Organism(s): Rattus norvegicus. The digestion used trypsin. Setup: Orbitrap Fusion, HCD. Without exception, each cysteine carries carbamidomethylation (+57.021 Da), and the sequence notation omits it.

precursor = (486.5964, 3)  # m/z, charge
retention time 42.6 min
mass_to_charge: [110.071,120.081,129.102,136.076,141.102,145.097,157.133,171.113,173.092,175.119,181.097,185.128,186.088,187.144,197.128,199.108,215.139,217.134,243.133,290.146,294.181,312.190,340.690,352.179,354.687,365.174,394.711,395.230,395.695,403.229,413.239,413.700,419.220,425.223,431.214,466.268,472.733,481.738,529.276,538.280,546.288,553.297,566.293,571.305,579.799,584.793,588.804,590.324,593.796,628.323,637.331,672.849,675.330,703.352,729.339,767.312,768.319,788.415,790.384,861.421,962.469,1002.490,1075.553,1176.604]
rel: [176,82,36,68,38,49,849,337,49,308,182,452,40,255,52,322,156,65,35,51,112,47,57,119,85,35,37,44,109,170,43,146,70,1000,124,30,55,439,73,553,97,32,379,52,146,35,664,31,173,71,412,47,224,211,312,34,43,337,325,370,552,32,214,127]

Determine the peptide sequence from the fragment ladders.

The precursor is at m/z 486.5964, its charge is 3+, and its neutral mass is 1456.767 Da.

Here is the y series, read from the C-terminus and starting from water plus a proton (19.018):
y1 175.119: +156.101 = R
y2 290.146: +115.027 = D
y3 403.229: +113.083 = L/I
y4 566.293: +163.064 = Y
y5 703.352: +137.059 = H
y6 790.384: +87.032 = S
y7 861.421: +71.037 = A
y8 962.469: +101.048 = T
y9 1075.553: +113.084 = L/I
y10 1176.604: +101.051 = T
Last y ion to whole peptide (MH+): 281.17 = an unread stretch

Together the steps give <281.17>TLTASHYLDR, with each open stretch written as its mass. Each L may be isoleucine.

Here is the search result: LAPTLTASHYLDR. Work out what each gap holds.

- LAP: calculated 281.174, observed 281.17
Its calculated mass is 1456.767 Da, and the precursor gives 1456.767.

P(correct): 0.99
Ions assigned: y1 +R = 175.119, y2 +D = 290.146, y3 +L = 403.229, y4 +Y = 566.293, y5 +H = 703.352, y5²⁺ = 352.179, y6 +S = 790.384, y6²⁺ = 395.695, y7 +A = 861.421, y7²⁺ = 431.214, y8 +T = 962.469, y8²⁺ = 481.738, y9 +L = 1075.553, y9²⁺ = 538.280, y10 +T = 1176.604, y10²⁺ = 588.804, y11²⁺ +P = 637.331, y11³⁺ = 425.223, y12²⁺ +A = 672.849, b2 +LA = 185.128, y8-H2O²⁺ = 472.733, y9-H2O²⁺ = 529.276, y10-H2O²⁺ = 579.799, y11-H2O²⁺ = 628.323, a2 = 157.133, internal TA-CO = 145.097, internal PT-CO = 171.113, internal TA = 173.092, internal PT-H2O = 181.097, internal TL-CO = 187.144, internal TL-H2O = 197.128, internal PT = 199.108, internal TL = 215.139, internal PTL-H2O = 294.181, internal PTL = 312.190, internal PTLT = 413.239, internal PTLTAS = 571.305, imm. H = 110.071, imm. Y = 136.076